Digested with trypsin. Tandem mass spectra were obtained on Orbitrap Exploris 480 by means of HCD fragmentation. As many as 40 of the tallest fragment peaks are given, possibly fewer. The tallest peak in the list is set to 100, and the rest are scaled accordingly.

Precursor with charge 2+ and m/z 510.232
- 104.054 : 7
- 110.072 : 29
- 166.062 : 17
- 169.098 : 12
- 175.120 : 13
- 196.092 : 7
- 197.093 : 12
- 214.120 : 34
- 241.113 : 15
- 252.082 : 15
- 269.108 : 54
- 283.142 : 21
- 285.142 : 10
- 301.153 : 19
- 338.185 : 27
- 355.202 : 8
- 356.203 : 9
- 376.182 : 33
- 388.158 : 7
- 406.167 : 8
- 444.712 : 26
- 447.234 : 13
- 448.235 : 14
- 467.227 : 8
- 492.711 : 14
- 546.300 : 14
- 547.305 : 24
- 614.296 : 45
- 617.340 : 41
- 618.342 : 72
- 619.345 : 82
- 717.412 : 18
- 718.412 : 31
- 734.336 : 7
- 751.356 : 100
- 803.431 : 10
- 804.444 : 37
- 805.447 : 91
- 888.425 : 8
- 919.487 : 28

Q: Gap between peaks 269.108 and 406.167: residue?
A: Gap: 137.059 | Match: histidine (H) | Residue mass: 137.059

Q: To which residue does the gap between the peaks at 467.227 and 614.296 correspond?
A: The separation is 147.069, consistent with phenylalanine (F) at residue mass 147.068.

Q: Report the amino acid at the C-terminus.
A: That is arginine (R).

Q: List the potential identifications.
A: MHHFEYR 0.99

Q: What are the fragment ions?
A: y1 175.12, y2 338.19, y3 467.23, y4 614.30, y5 751.36, y5^2 376.18, y6^2 444.71, b2 269.11, b3 406.17, y5-NH3 734.34, b3-H2O 388.16, a2 241.11, Imm-M 104.05, Imm-H 110.07
Likely co-fragmented peptide: VNSVAVNASR (2+, m/z 508.78): b2 214.12, b3 301.15, y4 447.23, y5 546.30, y6 617.34